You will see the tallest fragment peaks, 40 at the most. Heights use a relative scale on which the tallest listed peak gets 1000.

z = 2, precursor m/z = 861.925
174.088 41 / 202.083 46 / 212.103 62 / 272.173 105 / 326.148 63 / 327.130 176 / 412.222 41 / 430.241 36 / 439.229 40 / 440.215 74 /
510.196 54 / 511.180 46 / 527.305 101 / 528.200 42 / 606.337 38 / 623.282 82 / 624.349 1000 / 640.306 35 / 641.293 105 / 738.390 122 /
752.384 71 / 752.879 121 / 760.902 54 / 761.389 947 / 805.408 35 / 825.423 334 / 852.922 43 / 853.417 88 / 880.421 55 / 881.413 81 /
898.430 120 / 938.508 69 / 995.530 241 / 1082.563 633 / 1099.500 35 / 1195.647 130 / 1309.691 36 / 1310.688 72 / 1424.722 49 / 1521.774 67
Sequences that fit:
  NSPNN[Deamidated]ISGISNPPGTPR | 55%
  NSPN[Deamidated]NISGISNPPGTPR | 45%
Protein match: Single-stranded DNA-binding protein 3 (SSBP3, Q9BWW4)
Residues: 346-362
Species: Homo sapiens
Observed mass: 1721.835 Da
Explained peaks, assuming the first: {"y6": 624.349, "y15++": 761.389, "y11": 1082.563, "y8": 825.423, "y10": 995.530, "internal-PNN[Deamidated]": 327.130, "y12": 1195.647, "y7": 738.390, "y15-NH3++": 752.879, "b9": 898.430, "b6": 641.293, "y2": 272.173, "p-NH3++": 853.417, "b6-H2O": 623.282, "internal-PNN[Deamidated]I": 440.215, "y15-H2O++": 752.384, "y9": 938.508, "y15": 1521.774, "internal-PN": 212.103, "b9-H2O": 880.421, "b5-H2O": 510.196, "y14": 1424.722, "b2": 202.083, "b5-NH3": 511.180, "p-H2O++": 852.922, "internal-ISNP": 412.222, "a2": 174.088, "y6-H2O": 606.337, "y4": 430.241, "b11": 1099.500}

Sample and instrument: The sample material stems from Homo sapiens. Cleavage enzyme: trypsin. Fragmentation | HCD.